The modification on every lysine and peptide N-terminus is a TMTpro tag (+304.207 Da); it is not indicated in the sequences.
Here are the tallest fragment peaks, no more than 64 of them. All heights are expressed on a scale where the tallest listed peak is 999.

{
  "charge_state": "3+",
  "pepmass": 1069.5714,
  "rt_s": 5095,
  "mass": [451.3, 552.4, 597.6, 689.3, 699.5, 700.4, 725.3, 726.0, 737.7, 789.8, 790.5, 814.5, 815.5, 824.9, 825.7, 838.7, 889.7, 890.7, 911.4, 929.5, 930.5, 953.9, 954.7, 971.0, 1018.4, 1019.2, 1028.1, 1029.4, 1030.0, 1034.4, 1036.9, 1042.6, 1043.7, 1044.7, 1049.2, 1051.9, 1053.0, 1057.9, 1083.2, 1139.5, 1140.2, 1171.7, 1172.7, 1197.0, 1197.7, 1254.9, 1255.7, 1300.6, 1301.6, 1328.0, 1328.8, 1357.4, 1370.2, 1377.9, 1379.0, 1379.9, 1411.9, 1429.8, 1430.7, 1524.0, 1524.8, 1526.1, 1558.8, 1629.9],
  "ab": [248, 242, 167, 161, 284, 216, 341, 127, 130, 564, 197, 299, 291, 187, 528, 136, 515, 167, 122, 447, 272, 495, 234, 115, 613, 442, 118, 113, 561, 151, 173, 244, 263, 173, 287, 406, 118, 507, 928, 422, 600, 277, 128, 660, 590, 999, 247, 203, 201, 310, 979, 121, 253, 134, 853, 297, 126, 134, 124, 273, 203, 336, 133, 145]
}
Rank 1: KTPEELAAEAEQ(+0.98)EELDDFTK
Certainty: confident
Other contenders: none close
PTMs: deamidation on Q12
Theoretical neutral mass: 3205.6700 Da
Precursor mass error: +7.0 ppm
Share of listed intensity explained: 55%
Backbone bonds with an ion: 16 of 19
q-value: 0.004
Assignments: 451.3 (y1) | 552.4 (y2) | 699.5 (y3) | 814.5 (y4) | 929.5 (y5) | 1042.6 (y6) | 1171.7 (y7) | 1300.6 (y8) | 1429.8 (y9) | 1558.8 (y10) | 1629.9 (y11) | 737.7 (b1) | 838.7 (b2) | 597.6 (b5++) | 1377.9 (b7) | 689.3 (b7++) | 725.3 (b8++) | 789.8 (b9++) | 824.9 (b10++) | 889.7 (b11++) | 953.9 (b12++) | 1018.4 (b13++) | 1083.2 (b14++) | 1139.5 (b15++) | 1197.0 (b16++) | 1254.9 (b17++) | 1328.0 (b18++) | 1379.0 (b19++) | 911.4 (y5-H2O) | 930.5 (y5 M+1) | 1172.7 (y7 M+1) | 1301.6 (y8 M+1) | 1430.7 (y9 M+1)

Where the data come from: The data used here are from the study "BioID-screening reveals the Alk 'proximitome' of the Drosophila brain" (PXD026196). The material is from Drosophila melanogaster. The sample: material: larval brain; extract: streptavidin pull-down of biotinylated proteins. Proteins were cut into peptides with trypsin. The peptide ions were fragmented by CID; the mass spectrometer was Orbitrap Fusion Lumos. Fragment masses are of low resolution, good to about 0.5 m/z.